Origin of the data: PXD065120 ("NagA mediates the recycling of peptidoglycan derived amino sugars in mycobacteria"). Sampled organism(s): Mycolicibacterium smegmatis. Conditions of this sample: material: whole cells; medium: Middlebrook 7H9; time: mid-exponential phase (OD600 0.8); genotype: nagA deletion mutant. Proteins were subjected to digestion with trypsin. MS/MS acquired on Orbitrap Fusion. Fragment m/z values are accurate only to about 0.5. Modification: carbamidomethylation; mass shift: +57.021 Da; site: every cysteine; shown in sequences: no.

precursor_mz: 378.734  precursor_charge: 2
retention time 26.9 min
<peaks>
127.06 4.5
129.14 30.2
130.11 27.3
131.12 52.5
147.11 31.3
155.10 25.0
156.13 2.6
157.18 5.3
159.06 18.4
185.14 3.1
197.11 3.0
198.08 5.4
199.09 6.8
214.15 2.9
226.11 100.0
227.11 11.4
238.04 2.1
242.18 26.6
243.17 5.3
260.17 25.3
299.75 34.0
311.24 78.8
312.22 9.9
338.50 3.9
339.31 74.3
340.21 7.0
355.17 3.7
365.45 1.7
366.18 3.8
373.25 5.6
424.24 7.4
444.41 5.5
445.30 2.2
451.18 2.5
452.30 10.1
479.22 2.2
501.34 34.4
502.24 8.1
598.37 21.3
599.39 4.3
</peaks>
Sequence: GTPGAIIK - 0.99
PTMs: none
Formula: C34H61N9O10
Theoretical neutral mass: 755.4541 Da
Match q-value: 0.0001
From protein: DNA protection during starvation protein (dps, A0R692)
Species: Mycolicibacterium smegmatis
Stretches of unproven order: G1-T2
Fragment ions:
129.14 y1-H2O
131.12 a2
147.11 y1
159.06 b2
238.04 b3-H2O
242.18 y2-H2O
260.17 y2
299.75 y6++
355.17 y3-H2O
366.18 b5-H2O
373.25 y3
444.41 y4
445.30 y4 iso1
479.22 b6-H2O
501.34 y5
502.24 y5 iso1
598.37 y6
599.39 y6 iso1